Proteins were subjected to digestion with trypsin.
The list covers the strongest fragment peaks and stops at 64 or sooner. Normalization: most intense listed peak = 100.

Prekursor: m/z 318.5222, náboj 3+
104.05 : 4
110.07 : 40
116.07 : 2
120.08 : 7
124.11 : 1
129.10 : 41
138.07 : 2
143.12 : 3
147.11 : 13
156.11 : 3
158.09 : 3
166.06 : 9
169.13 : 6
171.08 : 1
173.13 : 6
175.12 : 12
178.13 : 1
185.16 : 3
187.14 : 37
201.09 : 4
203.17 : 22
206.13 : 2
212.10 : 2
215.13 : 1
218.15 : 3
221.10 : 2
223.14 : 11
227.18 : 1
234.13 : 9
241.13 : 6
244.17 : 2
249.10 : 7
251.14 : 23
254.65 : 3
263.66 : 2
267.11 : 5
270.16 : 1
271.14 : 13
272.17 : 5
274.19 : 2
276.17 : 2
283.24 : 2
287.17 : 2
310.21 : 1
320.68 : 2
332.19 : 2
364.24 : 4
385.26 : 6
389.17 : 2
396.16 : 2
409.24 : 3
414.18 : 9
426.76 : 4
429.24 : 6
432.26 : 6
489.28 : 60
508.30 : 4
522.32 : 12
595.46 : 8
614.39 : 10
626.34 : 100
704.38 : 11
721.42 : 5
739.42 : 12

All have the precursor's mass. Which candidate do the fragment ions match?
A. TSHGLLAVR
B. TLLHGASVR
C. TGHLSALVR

Chosen: B (TLLHGASVR).

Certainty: high
Annotated peaks:
y1 175.12
y2 274.19
y4 432.26
y5 489.28
y6 626.34
y7 739.42
y8++ 426.76
y1-NH3 158.09
b3-H2O 310.21
a2 187.14
int(LL) 227.18
int(LLH) 364.24
H immonium 110.07